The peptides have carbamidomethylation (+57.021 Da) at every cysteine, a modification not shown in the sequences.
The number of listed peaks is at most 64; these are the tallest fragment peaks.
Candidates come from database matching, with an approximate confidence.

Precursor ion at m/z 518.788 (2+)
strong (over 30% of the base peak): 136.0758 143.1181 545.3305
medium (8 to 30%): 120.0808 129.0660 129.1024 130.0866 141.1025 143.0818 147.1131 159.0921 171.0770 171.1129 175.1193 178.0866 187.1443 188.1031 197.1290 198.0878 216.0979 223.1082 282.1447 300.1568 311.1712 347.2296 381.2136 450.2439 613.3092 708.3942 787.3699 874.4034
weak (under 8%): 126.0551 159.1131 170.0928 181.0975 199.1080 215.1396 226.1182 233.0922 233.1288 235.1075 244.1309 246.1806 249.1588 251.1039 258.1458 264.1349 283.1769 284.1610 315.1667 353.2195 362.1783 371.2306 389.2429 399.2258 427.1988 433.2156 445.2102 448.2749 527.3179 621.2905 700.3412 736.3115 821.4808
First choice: NTIYPTTVK
How sure: 99%
Next best: -
Molecular formula: C47H77N11O15; Matched intensity: 55%; Cleavages seen: 7 of 8; Taxon: Treponema denticola; Observed mass: 1035.561 Da
Peaks accounted for: y1 at 147.1131; y2 at 246.1806; y3 at 347.2296; y4 at 448.2749; y5 at 545.3305; y6 at 708.3942; y7 at 821.4808; b2 at 216.0979; y1-H2O at 129.1024; y1-NH3 at 130.0866; y5-H2O at 527.3179; b2-H2O at 198.0878; b3-H2O at 311.1712; a2 at 188.1031; int. PT-CO at 171.1129; int. PT-H2O at 181.0975; int. TI-CO at 187.1443; int. TI-H2O at 197.1290; int. PT at 199.1080; int. TI at 215.1396; int. PTT-H2O at 282.1447; int. PTT at 300.1568; int. PTTV at 399.2258; imm(Y) at 136.0758
Apparently also in the isolation window: YSSSYAGFR (2+, m/z 519.24): y1 at 175.1193; b2 at 251.1039; y4 at 450.2439; y5 at 613.3092; y6 at 700.3412; y7 at 787.3699; y8 at 874.4034

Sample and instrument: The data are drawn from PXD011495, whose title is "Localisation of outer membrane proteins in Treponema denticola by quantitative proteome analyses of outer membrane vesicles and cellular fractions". Species sampled: Treponema denticola ATCC 35405. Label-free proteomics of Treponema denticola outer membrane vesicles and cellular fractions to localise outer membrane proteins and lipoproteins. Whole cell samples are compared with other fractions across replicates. Conditions of this sample: strain: ATCC 35405. The protein sample was treated with trypsin for digestion. Instrument: Q Exactive (fragmentation by HCD).